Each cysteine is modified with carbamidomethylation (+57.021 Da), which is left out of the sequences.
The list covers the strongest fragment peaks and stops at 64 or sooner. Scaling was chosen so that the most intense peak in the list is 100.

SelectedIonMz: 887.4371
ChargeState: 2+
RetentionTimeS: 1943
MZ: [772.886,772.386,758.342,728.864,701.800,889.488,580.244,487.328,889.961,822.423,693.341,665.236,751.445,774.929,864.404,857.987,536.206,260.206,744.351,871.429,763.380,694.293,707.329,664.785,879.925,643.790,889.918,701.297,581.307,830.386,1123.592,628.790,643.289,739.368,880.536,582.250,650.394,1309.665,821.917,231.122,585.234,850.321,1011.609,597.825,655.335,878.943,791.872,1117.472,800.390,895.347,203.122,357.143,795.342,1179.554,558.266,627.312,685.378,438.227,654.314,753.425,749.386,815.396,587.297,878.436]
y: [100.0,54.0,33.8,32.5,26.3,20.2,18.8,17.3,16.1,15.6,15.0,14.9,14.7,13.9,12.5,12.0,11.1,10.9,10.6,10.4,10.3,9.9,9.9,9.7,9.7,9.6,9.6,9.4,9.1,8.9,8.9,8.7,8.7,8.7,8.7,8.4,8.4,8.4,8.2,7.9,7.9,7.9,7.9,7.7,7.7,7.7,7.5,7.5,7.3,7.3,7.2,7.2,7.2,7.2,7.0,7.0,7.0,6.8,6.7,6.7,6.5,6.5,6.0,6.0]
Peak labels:
y(4)	487.328
y(5) +Y	650.394
y(6) +T	751.445
y(9) +DEK	1123.592
y(10)^2 +A	597.825
y(11) +D	1309.665
y(11)^2	655.335
y(12)^2 +F	728.864
y(13)^2 +S	772.386
y(14)^2 +V	821.917
b(5)	580.244
b(8) +ADE	895.347
b(12)^2	701.297
y(13)-H2O^2	763.380
a(2)	203.122
p-H2O^2	878.436
p-NH3^2	878.943
y(13)^2 iso1	772.886
y(14)^2 iso1	822.423
Possible peptides:
#1 MVSFDADEKTYNLIK, probability 99%
Mods: none | Formula: C79H124N18O26S | Calculated monoisotopic mass: 1772.8655 Da | Matched intensity: 43% | Protein match: DNA-directed RNA polymerase subunit beta (rpoB, A0A444W1D3) | Location: 706-720 | Precursor neutral mass: 1772.860 Da | Order taken from the database: D7-E8, L13-K15

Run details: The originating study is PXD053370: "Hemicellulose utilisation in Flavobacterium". Taxon: Flavobacterium sp. F52. Sample details: strain: DSM2064 (UW101); material: whole cells; medium: minimal A medium with xyloglucan. Proteins were digested with trypsin. Instrument of acquisition: Orbitrap Fusion.